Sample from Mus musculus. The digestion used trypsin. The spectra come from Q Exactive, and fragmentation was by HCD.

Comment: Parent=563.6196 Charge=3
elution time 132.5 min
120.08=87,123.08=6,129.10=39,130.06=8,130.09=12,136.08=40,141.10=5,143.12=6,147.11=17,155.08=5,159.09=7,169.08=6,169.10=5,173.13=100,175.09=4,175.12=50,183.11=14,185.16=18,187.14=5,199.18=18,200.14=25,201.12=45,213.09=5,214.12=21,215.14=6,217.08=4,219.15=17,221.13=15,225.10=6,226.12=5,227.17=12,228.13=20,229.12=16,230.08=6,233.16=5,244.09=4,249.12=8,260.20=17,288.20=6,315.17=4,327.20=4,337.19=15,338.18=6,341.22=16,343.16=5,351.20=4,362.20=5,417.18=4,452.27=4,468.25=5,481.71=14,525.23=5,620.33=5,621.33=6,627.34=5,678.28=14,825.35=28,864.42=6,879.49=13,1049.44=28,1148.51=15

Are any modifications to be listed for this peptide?
Modifications to report: none.

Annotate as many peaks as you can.
120.08 is F immonium, 173.13 is a2, 175.12 is y1, 183.11 is b2-H2O, 199.18 is int(LL-CO), 200.14 is int(LN-CO), 201.12 is b2, 225.10 is int(SH), 227.17 is int(LL), 228.13 is int(LN), 244.09 is int(EN), 315.17 is b3, 341.22 is int(LNL), 481.71 is y7²⁺, 525.23 is y8²⁺, 678.28 is y5, 825.35 is y6, 1049.44 is y8, 1148.51 is y9

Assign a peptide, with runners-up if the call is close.
SLNLLVSHFMENER
Certainty: near certain

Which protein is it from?
Ephexin-1 (Ngef, Q8CHT1), residues 291 to 304.